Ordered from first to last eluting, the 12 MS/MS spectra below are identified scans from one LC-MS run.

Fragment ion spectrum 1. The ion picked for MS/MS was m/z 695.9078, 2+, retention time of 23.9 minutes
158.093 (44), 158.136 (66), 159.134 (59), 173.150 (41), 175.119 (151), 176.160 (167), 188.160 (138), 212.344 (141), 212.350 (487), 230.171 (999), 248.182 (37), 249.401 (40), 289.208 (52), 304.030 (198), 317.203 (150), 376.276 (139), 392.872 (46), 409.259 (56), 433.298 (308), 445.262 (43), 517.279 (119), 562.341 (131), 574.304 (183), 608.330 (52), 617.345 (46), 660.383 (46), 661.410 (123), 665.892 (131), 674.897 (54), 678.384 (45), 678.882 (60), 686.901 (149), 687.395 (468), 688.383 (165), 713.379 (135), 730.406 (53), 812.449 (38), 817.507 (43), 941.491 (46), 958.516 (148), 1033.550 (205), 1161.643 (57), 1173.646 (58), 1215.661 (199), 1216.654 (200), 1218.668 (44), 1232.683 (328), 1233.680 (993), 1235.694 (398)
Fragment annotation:
* 230.17 = whole tag
* 289.21 = a1
* 317.20 = b1
* 376.28 = y1
* 409.26 = y5++
* 433.30 = y2
* 445.26 = b2
* 562.34 = y3
* 574.30 = b3
* 661.41 = y4
* 686.90 = parent-H2O++
* 687.40 = parent-NH3++
* 713.38 = b4-NH3
* 730.41 = b4
* 812.45 = b5-NH3
* 817.51 = y5
* 941.49 = b6-NH3
* 958.52 = b6
Leading candidate: (+229.16)-SQERVEGK(+229.16)
Certainty: very high, 99%
Lower-ranked matches: n/a
Modified residues: a TMT 6/10/11-plex tag on the N-terminus and a TMT 6/10/11-plex tag on K8 | Bonds covered: 7 of 7 | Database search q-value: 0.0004 | Organism: Mus musculus

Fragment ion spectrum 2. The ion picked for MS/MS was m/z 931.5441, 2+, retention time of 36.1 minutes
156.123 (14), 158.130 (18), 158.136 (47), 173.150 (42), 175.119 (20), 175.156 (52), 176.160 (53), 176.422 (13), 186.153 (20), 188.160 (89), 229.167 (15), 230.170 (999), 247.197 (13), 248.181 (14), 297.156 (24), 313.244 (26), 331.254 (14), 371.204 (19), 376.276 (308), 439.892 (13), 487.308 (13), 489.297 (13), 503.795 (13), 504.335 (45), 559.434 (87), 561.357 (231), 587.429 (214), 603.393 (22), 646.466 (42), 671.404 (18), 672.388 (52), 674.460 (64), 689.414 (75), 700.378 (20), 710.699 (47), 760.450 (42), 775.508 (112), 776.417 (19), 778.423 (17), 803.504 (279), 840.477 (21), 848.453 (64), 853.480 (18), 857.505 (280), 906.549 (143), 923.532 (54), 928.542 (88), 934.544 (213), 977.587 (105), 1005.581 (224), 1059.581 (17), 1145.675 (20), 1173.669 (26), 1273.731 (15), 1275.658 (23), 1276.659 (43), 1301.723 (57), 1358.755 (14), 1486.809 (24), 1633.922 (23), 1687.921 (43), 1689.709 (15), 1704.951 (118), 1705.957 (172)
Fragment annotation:
* 230.17 = whole tag
* 297.16 = int(PAQ)
* 376.28 = y1
* 487.31 = y2-NH3
* 504.34 = y2
* 559.43 = a1
* 561.36 = y3
* 587.43 = b1
* 646.47 = a2
* 671.40 = y4-H2O
* 672.39 = y4-NH3
* 674.46 = b2
* 689.41 = y4
* 760.45 = y5
* 775.51 = a3
* 803.50 = b3
* 840.48 = y6-NH3
* 857.51 = y6
* 906.55 = a4
* 928.54 = y7
* 934.54 = b4
* 977.59 = a5
* 1005.58 = b5
* 1059.58 = y8
* 1145.68 = a7
* 1173.67 = b7
* 1273.73 = a8
* 1275.66 = y10
* 1301.72 = b8
* 1358.76 = b9
* 1486.81 = b10
Leading candidate: (+229.16)-K(+229.16)SEMAPAQGQK(+229.16)
Certainty: very high, 99%
Lower-ranked matches: n/a
Modified residues: a TMT 6/10/11-plex tag on the N-terminus, a TMT 6/10/11-plex tag on K1 and a TMT 6/10/11-plex tag on K11 | Bonds covered: 10 of 10 | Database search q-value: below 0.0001 | Organism: Mus musculus

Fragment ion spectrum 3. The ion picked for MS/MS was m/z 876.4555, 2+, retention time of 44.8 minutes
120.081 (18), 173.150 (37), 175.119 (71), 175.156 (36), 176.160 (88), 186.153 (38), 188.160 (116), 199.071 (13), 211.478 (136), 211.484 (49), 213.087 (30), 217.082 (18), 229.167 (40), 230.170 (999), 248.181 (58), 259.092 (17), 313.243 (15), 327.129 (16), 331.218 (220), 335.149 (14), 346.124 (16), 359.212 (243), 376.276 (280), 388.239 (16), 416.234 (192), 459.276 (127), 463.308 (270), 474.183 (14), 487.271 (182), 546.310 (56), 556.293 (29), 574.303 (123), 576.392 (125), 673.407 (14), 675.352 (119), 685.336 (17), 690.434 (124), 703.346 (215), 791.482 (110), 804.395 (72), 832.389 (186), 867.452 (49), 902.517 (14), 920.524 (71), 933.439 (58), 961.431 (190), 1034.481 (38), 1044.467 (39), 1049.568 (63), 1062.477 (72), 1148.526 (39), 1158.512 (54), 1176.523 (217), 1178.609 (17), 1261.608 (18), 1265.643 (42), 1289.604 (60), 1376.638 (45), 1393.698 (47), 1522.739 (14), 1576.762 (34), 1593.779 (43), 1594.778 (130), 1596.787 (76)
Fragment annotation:
* 199.07 = int(SE-H2O)
* 217.08 = int(SE)
* 230.17 = whole tag
* 259.09 = int(EE)
* 331.22 = a1
* 346.12 = int(SEE)
* 359.21 = b1
* 376.28 = y1
* 388.24 = a2
* 416.23 = b2
* 459.28 = a3
* 463.31 = y2
* 474.18 = int(EETN)
* 487.27 = b3
* 546.31 = a4
* 556.29 = b4-H2O
* 574.30 = b4
* 576.39 = y3
* 673.41 = y4-NH3
* 675.35 = a5
* 685.34 = b5-H2O
* 690.43 = y4
* 703.35 = b5
* 791.48 = y5
* 804.40 = a6
* 832.39 = b6
* 867.45 = parent-H2O++
* 902.52 = y6-H2O
* 920.52 = y6
* 933.44 = a7
* 961.43 = b7
* 1034.48 = a8
* 1044.47 = b8-H2O
* 1049.57 = y7
* 1062.48 = b8
* 1148.53 = a9
* 1158.51 = b9-H2O
* 1176.52 = b9
* 1178.61 = y8
* 1261.61 = a10
* 1265.64 = y9
* 1289.60 = b10
* 1376.64 = b11
* 1393.70 = y11
Leading candidate: (+229.16)-EGASEEETNLSK(+229.16)
Certainty: very high, 99%
Lower-ranked matches: n/a
Modified residues: a TMT 6/10/11-plex tag on the N-terminus and a TMT 6/10/11-plex tag on K12 | Bonds covered: 11 of 11 | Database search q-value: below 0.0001 | Organism: Mus musculus

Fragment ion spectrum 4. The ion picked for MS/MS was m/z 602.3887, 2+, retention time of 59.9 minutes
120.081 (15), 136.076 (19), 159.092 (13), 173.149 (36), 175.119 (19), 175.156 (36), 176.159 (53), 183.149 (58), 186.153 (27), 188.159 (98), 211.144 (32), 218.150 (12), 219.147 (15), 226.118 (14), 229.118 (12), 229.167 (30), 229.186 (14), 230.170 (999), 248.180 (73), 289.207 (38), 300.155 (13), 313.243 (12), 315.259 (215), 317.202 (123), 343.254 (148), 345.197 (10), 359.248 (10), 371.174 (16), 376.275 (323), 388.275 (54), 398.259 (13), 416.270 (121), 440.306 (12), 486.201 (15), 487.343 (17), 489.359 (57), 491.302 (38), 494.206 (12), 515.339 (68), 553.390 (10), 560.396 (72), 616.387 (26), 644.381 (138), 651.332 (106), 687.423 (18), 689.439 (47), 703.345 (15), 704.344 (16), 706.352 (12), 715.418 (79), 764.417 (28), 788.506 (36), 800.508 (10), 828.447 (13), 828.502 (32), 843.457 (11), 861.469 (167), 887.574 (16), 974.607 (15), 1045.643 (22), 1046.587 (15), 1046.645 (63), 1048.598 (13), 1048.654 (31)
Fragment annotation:
* 230.17 = whole tag
* 289.21 = a1
* 300.16 = int(VEA)
* 317.20 = b1
* 359.25 = y1-NH3
* 376.28 = y1
* 388.28 = a2
* 398.26 = b2-H2O
* 416.27 = b2
* 487.34 = a3
* 489.36 = y2
* 515.34 = b3
* 560.40 = y3
* 616.39 = a4
* 644.38 = b4
* 687.42 = a5
* 689.44 = y4
* 715.42 = b5
* 788.51 = y5
* 800.51 = a6
* 828.50 = b6
* 887.57 = y6
Leading candidate: (+229.16)-SVVEALK(+229.16)
Certainty: very high, 99%
Lower-ranked matches: n/a
Modified residues: a TMT 6/10/11-plex tag on the N-terminus and a TMT 6/10/11-plex tag on K7 | Bonds covered: 6 of 6 | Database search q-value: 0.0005 | Organism: Mus musculus

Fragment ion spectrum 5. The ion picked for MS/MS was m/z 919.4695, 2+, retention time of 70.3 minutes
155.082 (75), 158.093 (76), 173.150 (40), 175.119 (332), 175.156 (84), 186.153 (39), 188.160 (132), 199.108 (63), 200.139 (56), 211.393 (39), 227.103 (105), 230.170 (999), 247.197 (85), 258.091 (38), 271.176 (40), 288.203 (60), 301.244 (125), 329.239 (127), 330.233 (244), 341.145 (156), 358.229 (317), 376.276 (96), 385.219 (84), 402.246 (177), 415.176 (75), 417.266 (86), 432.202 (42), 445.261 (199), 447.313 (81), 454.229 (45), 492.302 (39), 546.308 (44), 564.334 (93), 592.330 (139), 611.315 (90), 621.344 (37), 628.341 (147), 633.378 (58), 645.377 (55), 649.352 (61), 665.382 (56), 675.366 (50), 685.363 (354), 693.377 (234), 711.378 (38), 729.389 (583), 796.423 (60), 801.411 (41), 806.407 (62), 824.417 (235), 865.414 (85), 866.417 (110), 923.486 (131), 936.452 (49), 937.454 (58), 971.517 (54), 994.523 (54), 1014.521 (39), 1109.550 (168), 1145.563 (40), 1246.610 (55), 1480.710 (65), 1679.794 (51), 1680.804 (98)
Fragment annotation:
* 158.09 = y1-NH3
* 175.12 = y1
* 199.11 = int(TP)
* 227.10 = int(PE)
* 230.17 = whole tag
* 271.18 = y2-NH3
* 288.20 = y2
* 330.23 = a1
* 341.15 = int(PEN)
* 358.23 = b1
* 385.22 = y3-NH3
* 402.25 = y3
* 417.27 = a2
* 445.26 = b2
* 454.23 = int(PENL)
* 564.33 = a3
* 592.33 = b3
* 611.32 = y5-NH3
* 628.34 = y5
* 665.38 = a4
* 675.37 = b4-H2O
* 693.38 = b4
* 711.38 = y6-H2O
* 729.39 = y6
* 796.42 = a5
* 806.41 = b5-H2O
* 824.42 = b5
* 923.49 = b6
* 994.52 = b7
* 1014.52 = y9
* 1109.55 = b8
* 1145.56 = y10
* 1246.61 = y11
* 1480.71 = y13
Leading candidate: (+229.16)-QSFTMVADTPENLR
Certainty: very high, 99%
Lower-ranked matches: n/a
Modified residues: a TMT 6/10/11-plex tag on the N-terminus | Bonds covered: 12 of 13 | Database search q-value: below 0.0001 | Organism: Mus musculus

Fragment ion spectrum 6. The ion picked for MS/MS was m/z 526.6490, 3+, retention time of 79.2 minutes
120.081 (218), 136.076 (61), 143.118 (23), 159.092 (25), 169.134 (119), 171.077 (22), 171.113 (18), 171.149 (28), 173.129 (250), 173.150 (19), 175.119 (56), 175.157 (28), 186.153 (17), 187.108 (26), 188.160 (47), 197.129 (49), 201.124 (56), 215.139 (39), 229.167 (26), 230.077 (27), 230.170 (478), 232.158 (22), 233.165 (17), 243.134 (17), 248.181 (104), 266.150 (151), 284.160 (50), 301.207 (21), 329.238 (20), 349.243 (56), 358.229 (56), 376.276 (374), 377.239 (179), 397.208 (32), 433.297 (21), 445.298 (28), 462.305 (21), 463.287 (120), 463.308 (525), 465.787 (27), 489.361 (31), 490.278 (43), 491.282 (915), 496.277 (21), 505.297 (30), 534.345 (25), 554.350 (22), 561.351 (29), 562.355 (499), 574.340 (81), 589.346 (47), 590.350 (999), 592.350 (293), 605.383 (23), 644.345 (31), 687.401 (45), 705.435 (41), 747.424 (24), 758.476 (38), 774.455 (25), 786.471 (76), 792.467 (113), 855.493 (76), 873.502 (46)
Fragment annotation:
* 120.08 = immonium F
* 169.13 = int(VP-CO)
* 173.13 = int(SL-CO)
* 187.11 = int(VS)
* 197.13 = int(VP)
* 201.12 = int(SL)
* 215.14 = int(LE-CO)
* 230.17 = whole tag
* 232.16 = y2++
* 243.13 = int(LE)
* 266.15 = int(PVS-H2O)
* 284.16 = int(PVS)
* 349.24 = a1
* 376.28 = y1
* 377.24 = b1
* 445.30 = y2-H2O
* 463.29 = a2
* 463.31 = y2
* 491.28 = b2
* 562.36 = a3
* 574.34 = y3-H2O
* 590.35 = b3
* 592.35 = y3
* 687.40 = b4
* 705.44 = y4
* 758.48 = a5
* 774.46 = y5-H2O
* 786.47 = b5
* 792.47 = y5
* 855.49 = b6-H2O
* 873.50 = b6
Leading candidate: (+229.16)-FNVPVSLESK(+229.16)
Certainty: very high, 99%
Lower-ranked matches: n/a
Modified residues: a TMT 6/10/11-plex tag on the N-terminus and a TMT 6/10/11-plex tag on K10 | Bonds covered: 9 of 9 | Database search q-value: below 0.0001 | Organism: Mus musculus

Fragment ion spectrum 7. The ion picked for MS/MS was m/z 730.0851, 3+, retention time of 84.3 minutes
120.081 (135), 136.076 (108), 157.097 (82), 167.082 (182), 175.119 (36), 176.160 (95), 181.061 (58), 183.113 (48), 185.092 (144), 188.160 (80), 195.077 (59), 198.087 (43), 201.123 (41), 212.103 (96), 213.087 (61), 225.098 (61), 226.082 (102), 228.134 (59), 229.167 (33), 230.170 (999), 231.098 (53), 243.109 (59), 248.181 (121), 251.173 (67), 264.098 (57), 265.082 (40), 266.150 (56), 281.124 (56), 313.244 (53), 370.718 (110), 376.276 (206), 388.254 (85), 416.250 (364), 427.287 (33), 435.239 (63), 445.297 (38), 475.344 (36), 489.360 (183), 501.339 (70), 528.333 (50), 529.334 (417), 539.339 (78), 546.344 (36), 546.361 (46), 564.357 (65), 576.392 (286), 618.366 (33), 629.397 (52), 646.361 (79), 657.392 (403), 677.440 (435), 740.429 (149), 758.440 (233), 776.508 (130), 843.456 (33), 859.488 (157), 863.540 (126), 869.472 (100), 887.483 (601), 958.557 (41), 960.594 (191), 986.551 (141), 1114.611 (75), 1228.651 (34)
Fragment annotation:
* 157.10 = int(PS-CO)
* 167.08 = int(PS-H2O)
* 183.11 = int(VT-H2O)
* 185.09 = int(PS)
* 201.12 = int(VT)
* 212.10 = int(NP)
* 213.09 = int(TE-H2O)
* 228.13 = int(VQ)
* 230.17 = whole tag
* 231.10 = int(TE)
* 243.11 = int(QN)
* 388.25 = a1
* 416.25 = b1
* 427.29 = int(SK(+229.16)-H2O)
* 445.30 = int(SK(+229.16))
* 489.36 = y2
* 501.34 = a2
* 528.33 = int(TSK(+229.16)-H2O)
* 529.33 = b2
* 546.34 = int(TSK(+229.16))
* 576.39 = y3
* 629.40 = a3
* 657.39 = b3
* 677.44 = y4
* 740.43 = b4-H2O
* 758.44 = b4
* 776.51 = y5
* 859.49 = a5
* 863.54 = y6
* 869.47 = b5-H2O
* 887.48 = b5
* 958.56 = a6
* 960.59 = y7
* 986.55 = b6
* 1114.61 = b7
* 1228.65 = b8
Leading candidate: (+229.16)-WLQTEVQNPSVTSK(+229.16)I
Certainty: very high, 99%
Lower-ranked matches: n/a
Modified residues: a TMT 6/10/11-plex tag on the N-terminus and a TMT 6/10/11-plex tag on K14 | Bonds covered: 13 of 14 | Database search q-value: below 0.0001 | Organism: Mus musculus

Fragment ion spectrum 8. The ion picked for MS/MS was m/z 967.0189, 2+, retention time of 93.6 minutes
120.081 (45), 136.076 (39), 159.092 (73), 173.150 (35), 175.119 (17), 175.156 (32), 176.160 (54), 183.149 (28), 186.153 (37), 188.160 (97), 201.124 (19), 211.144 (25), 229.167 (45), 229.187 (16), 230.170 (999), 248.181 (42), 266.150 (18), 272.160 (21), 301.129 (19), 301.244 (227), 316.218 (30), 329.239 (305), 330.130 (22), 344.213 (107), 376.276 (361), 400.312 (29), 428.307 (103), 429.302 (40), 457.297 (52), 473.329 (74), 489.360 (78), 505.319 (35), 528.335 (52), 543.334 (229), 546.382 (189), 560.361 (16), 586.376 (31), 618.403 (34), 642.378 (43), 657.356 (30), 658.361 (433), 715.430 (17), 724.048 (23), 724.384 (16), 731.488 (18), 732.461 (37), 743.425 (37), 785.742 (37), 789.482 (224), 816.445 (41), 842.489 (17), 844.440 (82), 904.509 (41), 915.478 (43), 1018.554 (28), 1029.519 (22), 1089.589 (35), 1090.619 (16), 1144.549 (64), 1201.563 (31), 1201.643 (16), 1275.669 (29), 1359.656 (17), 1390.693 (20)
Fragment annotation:
* 159.09 = immonium W
* 230.17 = whole tag
* 301.13 = int(GWG)
* 301.24 = a1
* 329.24 = b1
* 330.13 = int(VDD)
* 376.28 = y1
* 400.31 = a2
* 428.31 = b2
* 489.36 = y2
* 543.33 = b3
* 546.38 = y3
* 658.36 = b4
* 715.43 = y4-NH3
* 732.46 = y4
* 789.48 = y5
* 816.45 = a5
* 844.44 = b5
* 904.51 = y6
* 915.48 = b6
* 1018.55 = y7
* 1029.52 = b7
* 1089.59 = y8
* 1144.55 = b8
* 1201.56 = b9
* 1275.67 = y9
* 1390.69 = y10
Leading candidate: (+229.16)-VVDDWANDGWGLK(+229.16)
Certainty: very high, 99%
Lower-ranked matches: n/a
Modified residues: a TMT 6/10/11-plex tag on the N-terminus and a TMT 6/10/11-plex tag on K13 | Bonds covered: 12 of 12 | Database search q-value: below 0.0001 | Organism: Mus musculus

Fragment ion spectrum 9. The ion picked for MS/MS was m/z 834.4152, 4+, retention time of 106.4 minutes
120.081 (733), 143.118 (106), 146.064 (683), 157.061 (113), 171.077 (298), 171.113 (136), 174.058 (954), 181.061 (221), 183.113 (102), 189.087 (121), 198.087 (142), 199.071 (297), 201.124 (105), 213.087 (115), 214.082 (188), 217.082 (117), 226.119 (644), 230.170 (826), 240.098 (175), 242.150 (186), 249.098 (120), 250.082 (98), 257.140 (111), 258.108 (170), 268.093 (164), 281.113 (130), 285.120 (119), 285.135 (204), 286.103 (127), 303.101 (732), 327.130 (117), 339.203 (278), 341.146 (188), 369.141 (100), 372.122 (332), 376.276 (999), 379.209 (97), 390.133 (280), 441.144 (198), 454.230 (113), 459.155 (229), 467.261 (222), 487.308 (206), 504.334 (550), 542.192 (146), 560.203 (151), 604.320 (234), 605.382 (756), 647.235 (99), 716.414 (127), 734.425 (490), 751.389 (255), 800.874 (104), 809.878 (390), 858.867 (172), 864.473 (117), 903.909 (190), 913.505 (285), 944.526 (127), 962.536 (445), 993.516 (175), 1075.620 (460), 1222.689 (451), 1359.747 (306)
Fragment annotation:
* 120.08 = immonium F
* 143.12 = int(LG-CO)
* 146.06 = a1
* 171.08 = int(ST-H2O)
* 171.11 = int(LG)
* 174.06 = b1
* 189.09 = int(ST)
* 199.07 = int(ES-H2O)
* 213.09 = int(DP)
* 217.08 = int(ES)
* 226.12 = int(PQ)
* 230.17 = whole tag
* 242.15 = int(QL)
* 257.14 = int(HF-CO)
* 285.14 = int(HF)
* 303.10 = b2
* 339.20 = int(PQL)
* 341.15 = int(DPQ)
* 372.12 = b3-H2O
* 376.28 = y1
* 379.21 = int(LQH)
* 390.13 = b3
* 454.23 = int(DPQL)
* 459.16 = b4-H2O
* 467.26 = int(PQLQ)
* 487.31 = y2-NH3
* 504.33 = y2
* 560.20 = b5-H2O
* 604.32 = int(PQLQH)
* 605.38 = y3
* 647.24 = b6-H2O
* 716.41 = y4-H2O
* 734.43 = y4
* 751.39 = int(PQLQHF)
* 913.51 = y13++
* 944.53 = y6-H2O
* 962.54 = y6
* 1075.62 = y7
* 1222.69 = y8
* 1359.75 = y9
Leading candidate: (+42.01)-MESSTSSSGSALGAVDPQLQHFIEVETQK(+229.16)
Certainty: high, 90%
Lower-ranked matches: n/a
Modified residues: acetylation on the N-terminus and a TMT 6/10/11-plex tag on K29 | Bonds covered: 12 of 28 | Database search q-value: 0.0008 | Organism: Mus musculus

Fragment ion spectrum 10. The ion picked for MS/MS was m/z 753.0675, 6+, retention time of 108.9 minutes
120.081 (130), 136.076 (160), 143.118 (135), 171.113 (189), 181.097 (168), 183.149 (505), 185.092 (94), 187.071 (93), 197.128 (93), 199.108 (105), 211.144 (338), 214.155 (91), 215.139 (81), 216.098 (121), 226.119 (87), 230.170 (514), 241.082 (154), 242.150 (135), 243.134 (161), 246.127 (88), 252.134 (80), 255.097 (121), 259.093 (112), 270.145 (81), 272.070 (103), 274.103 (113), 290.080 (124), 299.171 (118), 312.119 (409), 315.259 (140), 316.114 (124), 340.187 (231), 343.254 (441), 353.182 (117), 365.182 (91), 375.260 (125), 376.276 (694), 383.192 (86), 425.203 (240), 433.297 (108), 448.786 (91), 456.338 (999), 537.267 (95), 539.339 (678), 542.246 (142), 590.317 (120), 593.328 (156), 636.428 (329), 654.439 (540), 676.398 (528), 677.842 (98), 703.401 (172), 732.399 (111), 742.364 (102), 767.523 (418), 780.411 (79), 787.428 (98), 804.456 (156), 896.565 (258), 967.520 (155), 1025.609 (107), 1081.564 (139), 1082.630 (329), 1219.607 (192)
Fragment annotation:
* 136.08 = immonium Y
* 143.12 = int(GL-CO)
* 171.11 = int(GL)
* 181.10 = int(PT-H2O)
* 183.15 = int(IP-CO)
* 185.09 = int(PS)
* 187.07 = int(EG)
* 197.13 = int(TL-H2O)
* 199.11 = int(PT)
* 211.14 = int(IP)
* 214.16 = int(LQ-CO)
* 215.14 = int(TL)
* 216.10 = int(SQ)
* 230.17 = whole tag
* 241.08 = int(EE-H2O)
* 242.15 = int(LQ)
* 243.13 = int(LE)
* 252.13 = int(PTA-H2O)
* 259.09 = int(EE)
* 270.15 = int(PTA)
* 272.07 = int(EC(+57.02)-H2O)
* 274.10 = int(SDA)
* 290.08 = int(EC(+57.02))
* 299.17 = int(GLQ)
* 315.26 = a1
* 316.11 = int(EEG)
* 340.19 = int(PLE)
* 343.25 = b1
* 376.28 = y1
* 383.19 = int(PSPT)
* 456.34 = b2
* 539.34 = y2
* 542.25 = int(PLESD)
* 636.43 = b4-H2O
* 654.44 = b4
* 676.40 = y3
* 677.84 = y8++
* 742.36 = y9++
* 767.52 = b5
* 787.43 = y4-NH3
* 804.46 = y4
* 896.57 = b6
* 967.52 = y5
* 1025.61 = b7
* 1081.56 = y6
* 1082.63 = b8
Leading candidate: (+229.16)-IIPTLEEGLQLPSPTATSQLPLESDAVEC(+57.02)LNYQHYK(+229.16)
Certainty: high, 90%
Lower-ranked matches: n/a
Modified residues: a TMT 6/10/11-plex tag on the N-terminus, carbamidomethylation on C29 and a TMT 6/10/11-plex tag on K36 | Bonds covered: 15 of 35 | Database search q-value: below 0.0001 | Organism: Mus musculus

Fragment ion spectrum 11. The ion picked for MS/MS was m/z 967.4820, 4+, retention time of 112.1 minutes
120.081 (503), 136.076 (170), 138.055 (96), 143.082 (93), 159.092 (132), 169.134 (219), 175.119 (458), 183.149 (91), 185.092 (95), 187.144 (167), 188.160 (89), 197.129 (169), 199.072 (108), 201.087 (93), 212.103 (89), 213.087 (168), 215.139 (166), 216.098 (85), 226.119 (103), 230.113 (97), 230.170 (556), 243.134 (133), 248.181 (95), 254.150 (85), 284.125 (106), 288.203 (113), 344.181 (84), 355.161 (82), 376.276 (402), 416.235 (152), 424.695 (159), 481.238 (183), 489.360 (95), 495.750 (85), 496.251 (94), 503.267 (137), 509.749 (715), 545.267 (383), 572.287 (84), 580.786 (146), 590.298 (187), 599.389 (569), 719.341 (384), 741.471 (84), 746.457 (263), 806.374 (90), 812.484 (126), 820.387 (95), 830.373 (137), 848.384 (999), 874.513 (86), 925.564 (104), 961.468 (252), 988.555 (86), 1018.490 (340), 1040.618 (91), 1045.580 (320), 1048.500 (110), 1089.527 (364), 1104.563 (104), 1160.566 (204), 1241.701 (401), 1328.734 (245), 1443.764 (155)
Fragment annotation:
* 120.08 = immonium F
* 143.08 = int(AA)
* 169.13 = int(PV-CO)
* 175.12 = y1
* 185.09 = int(SP)
* 187.14 = int(TL-CO)
* 197.13 = int(PV)
* 201.09 = int(AE)
* 212.10 = int(TQ-H2O)
* 215.14 = int(TL)
* 216.10 = int(QS)
* 230.11 = int(TQ)
* 230.17 = whole tag
* 243.13 = int(EL)
* 254.15 = int(PVG)
* 288.20 = y2
* 344.18 = int(ETL)
* 416.24 = b2
* 496.25 = int(PVGNQ)
* 503.27 = b3
* 572.29 = b4-H2O
* 590.30 = b4
* 599.39 = y5
* 719.34 = b5
* 746.46 = y6
* 820.39 = a6
* 830.37 = b6-H2O
* 848.38 = b6
* 874.51 = y7
* 961.47 = b7
* 988.56 = y8
* 1018.49 = b8
* 1045.58 = y9
* 1089.53 = b9
* 1160.57 = b10
* 1241.70 = y11
* 1328.73 = y12
* 1443.76 = y13
Leading candidate: (+229.16)-ADSSEELGAAAETLETQSGSFLDSPVGNQFPTLIR
Certainty: very high, 99%
Lower-ranked matches: n/a
Modified residues: a TMT 6/10/11-plex tag on the N-terminus | Bonds covered: 19 of 34 | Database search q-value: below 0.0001 | Organism: Mus musculus

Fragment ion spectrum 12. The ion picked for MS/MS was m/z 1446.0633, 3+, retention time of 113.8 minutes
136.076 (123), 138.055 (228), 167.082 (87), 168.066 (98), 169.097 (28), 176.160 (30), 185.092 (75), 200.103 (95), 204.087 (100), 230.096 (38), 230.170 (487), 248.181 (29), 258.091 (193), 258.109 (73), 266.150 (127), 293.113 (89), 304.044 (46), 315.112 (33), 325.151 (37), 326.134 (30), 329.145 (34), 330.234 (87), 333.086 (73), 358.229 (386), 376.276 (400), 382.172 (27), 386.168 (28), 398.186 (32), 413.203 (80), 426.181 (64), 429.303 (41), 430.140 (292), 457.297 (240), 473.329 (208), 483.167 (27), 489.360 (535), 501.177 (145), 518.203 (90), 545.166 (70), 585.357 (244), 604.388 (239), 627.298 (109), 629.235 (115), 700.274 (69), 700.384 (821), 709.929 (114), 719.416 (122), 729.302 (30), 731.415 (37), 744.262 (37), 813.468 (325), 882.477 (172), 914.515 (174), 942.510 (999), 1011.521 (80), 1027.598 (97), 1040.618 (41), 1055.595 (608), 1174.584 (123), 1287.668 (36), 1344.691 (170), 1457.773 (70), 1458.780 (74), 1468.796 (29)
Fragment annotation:
* 136.08 = immonium Y
* 167.08 = int(PS-H2O)
* 185.09 = int(PS)
* 200.10 = int(AQ)
* 230.10 = int(PC(+57.02)-CO)
* 230.17 = whole tag
* 258.09 = int(PC(+57.02))
* 258.11 = int(AEG)
* 293.11 = int(YE)
* 315.11 = int(PC(+57.02)G)
* 329.15 = int(AAEG)
* 330.23 = a1
* 333.09 = int(C(+57.02)GD)
* 358.23 = b1
* 376.28 = y1
* 386.17 = int(DAQA)
* 413.20 = int(PSVE)
* 429.30 = a2
* 430.14 = int(DPC(+57.02)G)
* 457.30 = b2
* 489.36 = y2
* 501.18 = int(PC(+57.02)GDA)
* 585.36 = b3
* 604.39 = y3
* 627.30 = int(PSVEVD)
* 629.24 = int(PC(+57.02)GDAQ)
* 700.38 = b4
* 719.42 = y4
* 813.47 = b5
* 882.48 = y5
* 914.52 = a6
* 942.51 = b6
* 1011.52 = y6
* 1027.60 = a7
* 1055.60 = b7
* 1174.58 = y7
* 1287.67 = y8
* 1344.69 = y9
* 1457.77 = y10
* 1458.78 = y10 iso1
Leading candidate: (+229.16)-QVQDLELPSVEVDPC(+57.02)GDAQAAAEGAVLGLYEYDDLK(+229.16)
Certainty: high, 90%
Lower-ranked matches: n/a
Modified residues: a TMT 6/10/11-plex tag on the N-terminus, carbamidomethylation on C15 and a TMT 6/10/11-plex tag on K36 | Bonds covered: 17 of 35 | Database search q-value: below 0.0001 | Organism: Mus musculus

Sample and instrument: Taxon: Mus musculus. Mice were colonized from birth with the minimal microbiota Oligo-MM with or without Extibacter muris and fed a low-fat or high-fat diet for eight weeks. Liver proteomes were measured by TMT-labelled untargeted proteomics to assess the effect of E. muris colonization. Experimental condition: material: liver. Proteins were proteolysed with trypsin. MS/MS acquired on Q Exactive HF.